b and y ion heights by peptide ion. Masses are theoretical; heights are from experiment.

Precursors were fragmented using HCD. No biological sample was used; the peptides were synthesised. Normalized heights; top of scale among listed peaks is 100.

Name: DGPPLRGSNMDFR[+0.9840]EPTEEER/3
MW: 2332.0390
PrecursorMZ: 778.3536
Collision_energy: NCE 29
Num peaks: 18
175.119 3 y1
270.108 6 b3
304.162 5 y2
380.677 29 y6^2
433.204 3 y3
513.245 3 b10^2
562.247 9 y4
570.759 13 b11^2
597.275 5 y9^2
644.293 6 b12^2
663.294 6 y5
760.347 100 y6
889.390 45 y7
894.443 8 b9
1025.483 12 b10
1046.475 6 y8
1140.510 30 b11
1287.579 9 b12

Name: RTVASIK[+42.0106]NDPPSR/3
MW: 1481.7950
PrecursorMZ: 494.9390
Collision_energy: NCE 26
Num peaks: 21
175.119 2 y1
228.632 17 y4^2
258.156 1 b2
286.145 1 y5^2
343.167 2 y6^2
357.224 3 b3
359.204 10 y3
399.745 8 b7^2
428.220 7 y7^2
428.262 4 b4
456.257 100 y4
484.762 2 y8^2
514.280 6 b9^2
515.294 22 b5
571.283 10 y5
628.378 31 b6
685.326 29 y6
798.483 13 b7
855.432 8 y7
912.526 3 b8
1027.553 6 b9

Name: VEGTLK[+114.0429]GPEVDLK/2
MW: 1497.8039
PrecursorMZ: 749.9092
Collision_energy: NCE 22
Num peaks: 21
147.113 8 y1
229.118 10 b2
260.197 25 y2
286.140 4 b3
375.224 10 y3
387.187 7 b4
500.271 12 b5
556.819 6 y9^2
607.343 5 y10^2
635.854 48 y11^2
700.388 28 y6
742.409 64 b6
757.409 100 y7
799.431 6 b7
999.547 36 y8
1112.631 17 y9
1124.595 10 b10
1213.679 5 y10
1239.622 22 b11
1270.700 14 y11
1352.706 9 b12

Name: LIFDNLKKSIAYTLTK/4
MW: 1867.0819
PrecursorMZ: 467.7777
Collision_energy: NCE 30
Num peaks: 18
147.113 48 y1
227.175 87 b2
231.650 9 y4^2
248.160 88 y2
313.181 11 y5^2
361.245 67 y3
462.292 100 y4
489.271 17 b4
512.805 7 y9^2
547.979 16 y14^3
625.356 80 y5
633.395 7 y11^2
690.417 41 y12^2
696.393 74 y6
747.930 67 y13^2
821.464 40 y14^2
896.509 17 y8
1024.604 13 y9

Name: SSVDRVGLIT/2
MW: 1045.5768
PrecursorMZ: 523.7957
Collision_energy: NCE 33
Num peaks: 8
175.071 22 b2
274.140 2 b3
329.716 1 y6^2
389.167 21 b4
658.425 45 y6
773.452 100 y7
872.520 22 y8
959.552 1 y9